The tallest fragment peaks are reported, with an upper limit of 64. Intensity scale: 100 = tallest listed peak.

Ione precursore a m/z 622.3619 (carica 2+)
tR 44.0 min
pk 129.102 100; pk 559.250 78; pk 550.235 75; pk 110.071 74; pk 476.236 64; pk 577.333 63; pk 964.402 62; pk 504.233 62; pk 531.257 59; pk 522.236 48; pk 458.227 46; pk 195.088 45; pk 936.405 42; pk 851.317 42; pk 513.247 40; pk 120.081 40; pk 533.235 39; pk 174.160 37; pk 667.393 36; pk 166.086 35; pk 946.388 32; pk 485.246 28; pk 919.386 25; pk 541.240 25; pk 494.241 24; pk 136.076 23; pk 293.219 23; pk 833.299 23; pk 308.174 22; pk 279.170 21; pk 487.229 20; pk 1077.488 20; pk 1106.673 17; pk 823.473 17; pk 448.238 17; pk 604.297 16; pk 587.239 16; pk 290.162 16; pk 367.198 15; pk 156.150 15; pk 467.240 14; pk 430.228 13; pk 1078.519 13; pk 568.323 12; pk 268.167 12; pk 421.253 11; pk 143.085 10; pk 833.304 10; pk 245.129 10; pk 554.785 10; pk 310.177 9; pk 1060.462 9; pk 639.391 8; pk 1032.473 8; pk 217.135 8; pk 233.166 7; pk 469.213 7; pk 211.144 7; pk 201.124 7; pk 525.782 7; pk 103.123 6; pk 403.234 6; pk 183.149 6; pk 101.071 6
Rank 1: HGIIFVPLGYK
Chance of being right: 0.99
Formula: C62H94N14O13
Error: -2.6 ppm
Matched intensity: 30%
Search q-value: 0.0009
Observed mass: 1242.709 Da
Specificity: one end was not made by the enzyme
Order not shown by the fragments: P7-L8, Y10-K11
Labelled peaks:
mz,ion
110.07,imm(H)
120.08,imm(F)
129.10,y1-H2O
136.08,imm(Y)
195.09,b2
268.17,internal PLG
290.16,b3-H2O
308.17,b3
310.18,y2
367.20,y3
421.25,b4
568.32,b5
577.33,y5
667.39,b6
823.47,y7
1106.67,y10

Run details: The enzyme used for digestion was trypsin.